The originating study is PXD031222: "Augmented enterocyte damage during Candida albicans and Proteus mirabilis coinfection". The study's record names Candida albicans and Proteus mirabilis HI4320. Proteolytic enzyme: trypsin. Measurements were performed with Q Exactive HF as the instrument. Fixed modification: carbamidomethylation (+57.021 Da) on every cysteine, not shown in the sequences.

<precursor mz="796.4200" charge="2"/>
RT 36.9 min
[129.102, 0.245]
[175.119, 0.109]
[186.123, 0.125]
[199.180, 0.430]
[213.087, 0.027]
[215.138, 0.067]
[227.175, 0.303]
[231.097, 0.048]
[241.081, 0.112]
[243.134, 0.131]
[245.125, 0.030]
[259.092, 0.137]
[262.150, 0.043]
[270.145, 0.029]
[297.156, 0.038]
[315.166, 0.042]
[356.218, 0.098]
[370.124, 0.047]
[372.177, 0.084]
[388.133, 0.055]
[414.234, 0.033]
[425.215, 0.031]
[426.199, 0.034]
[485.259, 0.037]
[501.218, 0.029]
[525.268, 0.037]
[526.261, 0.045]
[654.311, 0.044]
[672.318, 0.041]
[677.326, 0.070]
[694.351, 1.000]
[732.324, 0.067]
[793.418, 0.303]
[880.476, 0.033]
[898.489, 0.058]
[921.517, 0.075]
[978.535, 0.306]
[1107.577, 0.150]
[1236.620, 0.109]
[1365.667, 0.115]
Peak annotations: y1 +R (175.119); y2 +S (262.150); y3 +Y (425.215); y4 +T (526.261); y6 +PA (694.351); y7 +V (793.418); y8 +K (921.517); y9 +G (978.535); y10 +E (1107.577); y11 +E (1236.620); y12 +E (1365.667); b2 +IL (227.175); b3 +E (356.218); b4 +E (485.259); b8 (898.489); y2-17 (245.125); y6-17 (677.326); b8-18 (880.476); a2 (199.180); int. GK (186.123); int. LE-28 (215.138); int. EE-28 (231.097); int. EE-18 (241.081); int. LE (243.134); int. EE (259.092); int. PAT (270.145); int. EGK-18 (297.156); int. EGK (315.166); int. EEE-18 (370.124); int. LEE (372.177); int. EEE (388.133); int. EGKV (414.234); int. LEEE (501.218)
Sequences that fit:
1. ILEEEGKVPATYSR | firm
Modified residues: none
Formula: C70H114N18O24
Matched intensity: 90%
Backbone bonds with an ion: 11 of 13
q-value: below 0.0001
Observed mass: 1590.825 Da
Order not shown by the fragments: P9-A10